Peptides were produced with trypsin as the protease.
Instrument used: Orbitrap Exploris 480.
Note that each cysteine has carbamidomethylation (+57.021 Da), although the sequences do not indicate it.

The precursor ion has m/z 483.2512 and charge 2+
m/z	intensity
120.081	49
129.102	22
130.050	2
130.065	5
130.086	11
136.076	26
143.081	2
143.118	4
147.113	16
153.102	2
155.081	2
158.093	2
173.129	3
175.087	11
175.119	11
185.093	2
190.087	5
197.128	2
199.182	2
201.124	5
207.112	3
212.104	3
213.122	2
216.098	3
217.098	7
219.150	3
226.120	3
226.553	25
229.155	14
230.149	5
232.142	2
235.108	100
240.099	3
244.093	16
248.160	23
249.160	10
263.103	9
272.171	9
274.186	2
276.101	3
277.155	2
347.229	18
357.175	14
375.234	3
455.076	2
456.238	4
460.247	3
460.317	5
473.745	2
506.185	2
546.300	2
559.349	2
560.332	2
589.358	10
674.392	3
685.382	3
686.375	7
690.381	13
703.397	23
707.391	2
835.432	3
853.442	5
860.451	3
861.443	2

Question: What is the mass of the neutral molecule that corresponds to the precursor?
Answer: 964.488 Da, the result of (m/z minus 1.00728) times 2.

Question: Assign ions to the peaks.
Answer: 147.113: y1, 248.160: y2, 347.229: y3, 460.317: y4, 589.358: y5, 703.397: y6, 263.103: b2, 506.185: b4, 129.102: y1-H2O, 130.086: y1-NH3, 230.149: y2-H2O, 685.382: y6-H2O, 686.375: y6-NH3, 235.108: a2, 173.129: int. VT-CO, 201.124: int. VT, 216.098: int. NE-CO, 244.093: int. NE, 357.175: int. NEI, 120.081: imm(F)

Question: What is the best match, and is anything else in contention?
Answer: DFNEIVTK
Assignment confidence: firm, 99%

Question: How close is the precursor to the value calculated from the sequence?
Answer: The error is +1.3 ppm, given a calculated m/z of 483.2506.

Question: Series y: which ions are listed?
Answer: y1, y2, y3, y4, y5 and y6.

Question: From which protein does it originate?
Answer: ABC-type dipeptide transport system, periplasmic component (Ferpe_1462, H9UDD8), residues 476 to 483.

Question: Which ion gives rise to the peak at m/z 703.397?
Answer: At m/z 703.397 the ion is y6, which denotes the last 6 residues (NEIVTK), charge 1+.